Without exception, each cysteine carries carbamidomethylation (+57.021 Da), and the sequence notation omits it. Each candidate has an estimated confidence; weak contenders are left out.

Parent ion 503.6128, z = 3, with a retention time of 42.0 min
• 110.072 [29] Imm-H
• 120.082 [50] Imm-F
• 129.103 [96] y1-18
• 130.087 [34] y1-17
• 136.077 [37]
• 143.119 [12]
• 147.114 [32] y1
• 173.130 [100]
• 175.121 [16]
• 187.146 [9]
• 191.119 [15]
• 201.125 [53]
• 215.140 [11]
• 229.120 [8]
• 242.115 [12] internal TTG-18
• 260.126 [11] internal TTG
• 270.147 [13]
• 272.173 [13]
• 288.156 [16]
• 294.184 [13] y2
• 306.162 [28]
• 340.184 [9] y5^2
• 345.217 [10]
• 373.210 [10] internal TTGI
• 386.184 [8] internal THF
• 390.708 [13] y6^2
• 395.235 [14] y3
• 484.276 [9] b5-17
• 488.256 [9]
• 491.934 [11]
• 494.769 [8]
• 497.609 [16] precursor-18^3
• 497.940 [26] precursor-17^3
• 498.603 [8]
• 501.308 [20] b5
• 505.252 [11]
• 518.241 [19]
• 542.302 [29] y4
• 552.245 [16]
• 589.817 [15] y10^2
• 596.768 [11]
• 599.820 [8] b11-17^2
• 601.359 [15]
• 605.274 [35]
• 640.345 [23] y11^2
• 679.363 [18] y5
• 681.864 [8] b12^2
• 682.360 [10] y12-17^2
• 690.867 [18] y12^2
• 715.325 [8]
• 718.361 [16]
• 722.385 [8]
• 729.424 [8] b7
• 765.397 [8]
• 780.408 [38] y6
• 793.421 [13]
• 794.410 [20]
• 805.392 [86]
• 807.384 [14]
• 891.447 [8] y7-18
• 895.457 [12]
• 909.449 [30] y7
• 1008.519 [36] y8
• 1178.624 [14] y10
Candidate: KTTGIVETHFTFK (0.99)
Elemental formula: C70H109N17O20; Precursor mass error: +8.7 ppm; Intensity explained: 50%; Cleavages seen: 11 of 12; Precursor neutral mass: 1507.817 Da; Residues whose order the peaks leave open: G4-I5

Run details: The origin of the sample is Homo sapiens. Fragmentation was done with HCD.